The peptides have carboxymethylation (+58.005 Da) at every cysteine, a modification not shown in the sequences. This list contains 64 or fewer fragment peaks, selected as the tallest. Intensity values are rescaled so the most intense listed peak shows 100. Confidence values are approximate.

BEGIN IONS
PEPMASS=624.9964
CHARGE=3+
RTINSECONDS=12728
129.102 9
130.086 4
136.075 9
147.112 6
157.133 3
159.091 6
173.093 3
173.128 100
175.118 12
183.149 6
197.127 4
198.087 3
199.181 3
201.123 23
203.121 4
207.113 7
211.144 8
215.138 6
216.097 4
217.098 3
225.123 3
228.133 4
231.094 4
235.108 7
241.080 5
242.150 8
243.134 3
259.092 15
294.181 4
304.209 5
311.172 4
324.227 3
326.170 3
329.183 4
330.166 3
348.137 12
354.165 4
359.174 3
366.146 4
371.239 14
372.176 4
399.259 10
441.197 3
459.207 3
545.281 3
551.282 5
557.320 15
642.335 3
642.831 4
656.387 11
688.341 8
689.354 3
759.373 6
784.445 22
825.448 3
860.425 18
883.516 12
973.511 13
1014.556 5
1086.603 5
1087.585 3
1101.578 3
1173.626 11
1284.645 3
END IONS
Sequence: SIEEIQSLITAHEQFK - 99%
PTMs: none
Molecular formula: C83H133N21O28
Monoisotopic mass: 1871.9629 Da
Bonds covered: 12 of 15
Cleavage: one end was not made by the enzyme
Ion assignments: y1 = 147.112 | y2 = 294.181 | y4 = 551.282 | y5 = 688.341 | y6 = 759.373 | y7 = 860.425 | y8 = 973.511 | y9 = 1086.603 | y10 = 1173.626 | b2 = 201.123 | b3 = 330.166 | b4 = 459.207 | y1-H2O = 129.102 | y1-NH3 = 130.086 | y11-NH3 = 1284.645 | y11-H2O++ = 642.335 | y11-NH3++ = 642.831 | b4-H2O = 441.197 | a2 = 173.128 | internal TA = 173.093 | internal IT-H2O = 197.127 | internal QS-H2O = 198.087 | internal IT = 215.138 | internal QS = 216.097 | internal IE-H2O = 225.123 | internal EE-H2O = 241.080 | internal IQ = 242.150 | internal IE = 243.134 | internal EE = 259.092 | internal IQS-H2O = 311.172 | internal IQS = 329.183 | internal IEE-H2O = 354.165 | internal IEE = 372.176 | internal LITA = 399.259

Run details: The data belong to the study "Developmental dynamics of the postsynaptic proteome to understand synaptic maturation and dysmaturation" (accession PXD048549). Species in the dataset: Callithrix jacchus and Mus musculus. Sample details: health: normal; time: adult; extract: postsynaptic density fraction. Peptides were generated by digestion with trypsin. Tandem mass spectra were obtained on Q Exactive HF-X by means of HCD fragmentation.